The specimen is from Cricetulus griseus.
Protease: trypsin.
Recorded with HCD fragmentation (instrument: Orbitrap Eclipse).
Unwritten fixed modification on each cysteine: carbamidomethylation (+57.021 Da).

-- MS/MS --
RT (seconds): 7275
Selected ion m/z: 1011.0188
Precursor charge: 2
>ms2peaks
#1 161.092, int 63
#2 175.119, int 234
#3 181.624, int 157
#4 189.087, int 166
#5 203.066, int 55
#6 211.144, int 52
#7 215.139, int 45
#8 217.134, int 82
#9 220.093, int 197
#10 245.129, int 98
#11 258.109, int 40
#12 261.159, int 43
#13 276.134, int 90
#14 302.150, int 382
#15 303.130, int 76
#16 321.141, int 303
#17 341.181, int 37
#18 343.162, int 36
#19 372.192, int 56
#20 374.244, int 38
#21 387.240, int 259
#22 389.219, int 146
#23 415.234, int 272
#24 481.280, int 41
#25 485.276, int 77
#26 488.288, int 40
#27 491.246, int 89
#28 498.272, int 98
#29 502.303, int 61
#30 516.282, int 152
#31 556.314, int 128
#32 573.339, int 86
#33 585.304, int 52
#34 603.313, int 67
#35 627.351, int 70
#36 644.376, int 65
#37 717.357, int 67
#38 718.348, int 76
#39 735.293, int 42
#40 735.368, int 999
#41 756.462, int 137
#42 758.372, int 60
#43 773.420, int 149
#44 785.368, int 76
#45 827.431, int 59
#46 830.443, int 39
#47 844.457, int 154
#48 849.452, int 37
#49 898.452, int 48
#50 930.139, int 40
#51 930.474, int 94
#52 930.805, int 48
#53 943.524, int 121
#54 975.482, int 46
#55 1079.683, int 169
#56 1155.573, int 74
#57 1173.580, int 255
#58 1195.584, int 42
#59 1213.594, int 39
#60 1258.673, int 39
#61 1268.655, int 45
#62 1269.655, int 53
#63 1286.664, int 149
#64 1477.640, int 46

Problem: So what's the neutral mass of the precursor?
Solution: The neutral mass is 2020.023 Da, from (m/z − 1.00728) × 2.

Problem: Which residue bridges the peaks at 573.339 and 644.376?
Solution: For a gap of 71.037, the match is alanine (A), with residue mass 71.037.

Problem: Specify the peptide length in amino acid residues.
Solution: Number of residues: 19.

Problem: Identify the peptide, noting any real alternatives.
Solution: QFLLAAEAVDDIPFGITSN, probability 99%

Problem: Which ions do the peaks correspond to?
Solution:
ion	m/z
int(TS-CO)	161.092
int(TS)	189.087
y2-NH3	203.066
int(IP)	211.144
int(IT)	215.139
int(PF-CO)	217.134
y2	220.093
int(PF)	245.129
int(FL)	261.159
b2	276.134
int(PFG)	302.150
y3-H2O	303.130
y3	321.141
int(AAEA)	343.162
b3-NH3	372.192
int(FLL)	374.244
b3	389.219
int(IPFG)	415.234
b4-NH3	485.276
y5	491.246
b4	502.303
int(PFGIT)	516.282
b5-NH3	556.314
b5	573.339
int(PFGITS)	603.313
b6-NH3	627.351
b6	644.376
y7-H2O	717.357
y7-NH3	718.348
y7	735.368
b7	773.420
b8-NH3	827.431
y8-H2O	830.443
b8	844.457
b9	943.524
b11-H2O	1155.573
b11	1173.580
a12	1258.673
b12-H2O	1268.655
b12-H2O M+1	1269.655
b12	1286.664

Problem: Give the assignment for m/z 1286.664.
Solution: m/z 1286.664, ion b12, the first 12 residues (QFLLAAEAVDDI), charge 1+.